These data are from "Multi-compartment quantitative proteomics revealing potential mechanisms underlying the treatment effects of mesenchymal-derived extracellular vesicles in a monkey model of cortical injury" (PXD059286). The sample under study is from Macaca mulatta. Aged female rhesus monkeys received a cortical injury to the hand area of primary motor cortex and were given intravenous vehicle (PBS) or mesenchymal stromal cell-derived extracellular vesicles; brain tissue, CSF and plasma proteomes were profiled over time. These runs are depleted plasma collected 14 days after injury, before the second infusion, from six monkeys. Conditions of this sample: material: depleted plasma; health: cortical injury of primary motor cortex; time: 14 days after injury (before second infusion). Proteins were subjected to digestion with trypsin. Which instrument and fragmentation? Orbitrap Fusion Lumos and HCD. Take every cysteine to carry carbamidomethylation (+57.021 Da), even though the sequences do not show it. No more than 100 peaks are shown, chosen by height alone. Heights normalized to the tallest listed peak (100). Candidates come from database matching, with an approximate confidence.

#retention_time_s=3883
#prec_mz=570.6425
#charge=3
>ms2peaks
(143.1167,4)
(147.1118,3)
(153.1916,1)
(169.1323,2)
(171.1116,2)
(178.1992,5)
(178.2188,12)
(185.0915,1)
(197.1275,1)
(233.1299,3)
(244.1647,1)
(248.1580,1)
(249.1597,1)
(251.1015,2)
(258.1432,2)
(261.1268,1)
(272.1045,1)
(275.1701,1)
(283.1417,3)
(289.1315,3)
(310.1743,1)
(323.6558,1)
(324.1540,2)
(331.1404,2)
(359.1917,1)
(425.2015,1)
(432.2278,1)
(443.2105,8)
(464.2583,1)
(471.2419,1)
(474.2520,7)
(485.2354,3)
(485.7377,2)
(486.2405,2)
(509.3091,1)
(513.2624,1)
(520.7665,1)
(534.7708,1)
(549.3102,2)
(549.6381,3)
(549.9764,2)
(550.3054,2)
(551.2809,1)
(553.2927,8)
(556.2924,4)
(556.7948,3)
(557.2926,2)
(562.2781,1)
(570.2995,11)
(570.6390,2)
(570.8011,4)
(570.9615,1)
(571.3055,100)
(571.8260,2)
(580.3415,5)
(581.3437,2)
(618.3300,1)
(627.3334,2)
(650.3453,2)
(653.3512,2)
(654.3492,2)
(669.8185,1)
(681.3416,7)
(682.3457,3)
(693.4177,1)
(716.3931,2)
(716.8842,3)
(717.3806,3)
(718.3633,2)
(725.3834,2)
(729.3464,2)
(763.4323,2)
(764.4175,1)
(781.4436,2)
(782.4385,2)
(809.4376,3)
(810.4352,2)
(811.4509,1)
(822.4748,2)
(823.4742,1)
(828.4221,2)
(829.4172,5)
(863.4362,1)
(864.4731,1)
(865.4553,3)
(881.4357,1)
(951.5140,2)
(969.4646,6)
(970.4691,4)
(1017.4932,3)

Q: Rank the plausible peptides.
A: M[Oxidation]LQEKIEEIAAKYK
Confidence: 99%

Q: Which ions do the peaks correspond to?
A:
y1: 147.11
b2-CH4SO: 197.13
a2: 233.13
b2: 261.13
y2: 310.17
y4: 509.31
prec-CH4SO+++: 549.31
prec+++: 570.64
y5: 580.34
y5 iso1: 581.34
y6: 693.42
y12-H2O++: 716.39
y12-NH3++: 716.88
y12-NH3++ iso1: 717.38
y7: 822.47
y7 iso1: 823.47
y8: 951.51
b8: 1017.49

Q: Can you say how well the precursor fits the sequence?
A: Calculated m/z: 570.6429; error: -0.8 ppm.